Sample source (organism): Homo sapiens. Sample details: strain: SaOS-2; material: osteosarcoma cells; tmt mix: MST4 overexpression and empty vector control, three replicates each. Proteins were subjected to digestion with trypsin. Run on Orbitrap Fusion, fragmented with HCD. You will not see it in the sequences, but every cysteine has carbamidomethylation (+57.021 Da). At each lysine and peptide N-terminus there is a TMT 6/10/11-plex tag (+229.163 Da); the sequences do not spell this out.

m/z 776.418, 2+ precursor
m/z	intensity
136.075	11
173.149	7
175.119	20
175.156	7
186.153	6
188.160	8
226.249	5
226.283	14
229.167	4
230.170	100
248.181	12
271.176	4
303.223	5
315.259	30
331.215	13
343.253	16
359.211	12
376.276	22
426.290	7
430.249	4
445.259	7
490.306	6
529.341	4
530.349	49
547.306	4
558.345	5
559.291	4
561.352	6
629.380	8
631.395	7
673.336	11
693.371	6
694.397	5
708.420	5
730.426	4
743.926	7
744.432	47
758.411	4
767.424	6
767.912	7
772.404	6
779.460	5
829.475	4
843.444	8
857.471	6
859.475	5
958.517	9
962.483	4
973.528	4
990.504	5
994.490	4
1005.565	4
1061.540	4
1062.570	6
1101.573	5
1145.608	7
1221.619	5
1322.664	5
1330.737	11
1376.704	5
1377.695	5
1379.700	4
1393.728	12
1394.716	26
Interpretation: TNLATENQYLR
P(correct): 99%
Calculated monoisotopic mass: 1550.8256 Da
Share of listed intensity explained: 41%
Protein: Cell cycle progression protein 1 (CCPG1, Q9ULG6)
Measured neutral mass: 1550.821 Da
Order taken from the database: Y9-L10
Ion assignments: 175.119 y1, 693.371 y5, 994.490 y8, 1221.619 y10, 331.215 b1, 445.259 b2, 558.345 b3, 629.380 b4, 730.426 b5, 859.475 b6, 973.528 b7, 1101.573 b8, 1377.695 b10, 271.176 y2-NH3, 303.223 a1, 530.349 a3, 767.424 parent-H2O 2+, 767.912 parent-NH3 2+, 136.075 Imm-Y, 230.170 whole tag